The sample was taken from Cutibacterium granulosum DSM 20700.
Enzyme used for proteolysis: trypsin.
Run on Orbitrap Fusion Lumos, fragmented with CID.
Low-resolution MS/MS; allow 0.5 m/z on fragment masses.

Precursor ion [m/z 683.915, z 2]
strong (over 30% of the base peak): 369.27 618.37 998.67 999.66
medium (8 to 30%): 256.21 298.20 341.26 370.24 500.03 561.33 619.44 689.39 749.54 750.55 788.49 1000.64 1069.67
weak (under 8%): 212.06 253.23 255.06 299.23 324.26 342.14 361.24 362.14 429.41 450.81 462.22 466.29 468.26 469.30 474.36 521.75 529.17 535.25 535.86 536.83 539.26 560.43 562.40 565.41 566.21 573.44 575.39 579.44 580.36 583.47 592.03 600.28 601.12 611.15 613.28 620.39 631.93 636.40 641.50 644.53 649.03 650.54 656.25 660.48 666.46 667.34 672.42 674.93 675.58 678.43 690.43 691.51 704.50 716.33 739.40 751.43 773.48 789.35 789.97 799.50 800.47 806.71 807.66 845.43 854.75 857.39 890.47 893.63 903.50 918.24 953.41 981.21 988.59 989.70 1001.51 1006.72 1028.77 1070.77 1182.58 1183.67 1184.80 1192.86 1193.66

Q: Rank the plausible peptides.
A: LALAPIVAGSIWR
Confidence: firm, 99%

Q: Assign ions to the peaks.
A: y2 +WR (361.24) | y3 +I (474.36) | y4 +S (561.33) | y5 +G (618.37) | y6 +A (689.39) | y7 +V (788.49) | y9 +PI (998.67) | y9++ (500.03) | y10 +A (1069.67) | y11++ +L (592.03) | b3 +LAL (298.20) | b4 +A (369.27) | b5 +P (466.29) | b6 +I (579.44) | b7 +V (678.43) | b8 +A (749.54) | b10 +GS (893.63) | b11 +I (1006.72) | b12 +W (1192.86) | y5-H2O (600.28) | b7-H2O (660.48) | b11-H2O (988.59) | a4 (341.26) | a7 (650.54) | precursor-H2O++ (674.93) | b4 13C (370.24) | y4 13C (562.40) | b6 13C (580.36) | y5 13C (619.44) | y6 13C (690.43) | b8 13C (750.55) | y9 13C (999.66) | y10 13C (1070.77) | b12 13C (1193.66)

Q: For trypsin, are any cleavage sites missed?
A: Zero.

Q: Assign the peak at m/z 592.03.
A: The ion y11++ accounts for m/z 592.03: the last 11 residues (LAPIVAGSIWR), charge 2+.

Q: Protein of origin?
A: Transglutaminase-like domain-containing protein (H641_09638, U1G9L2), residues 185 to 197 (other genes whose proteins hold it: 2).

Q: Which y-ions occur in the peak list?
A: y2, y3, y4, y5, y6, y7, y9, y10 and y11.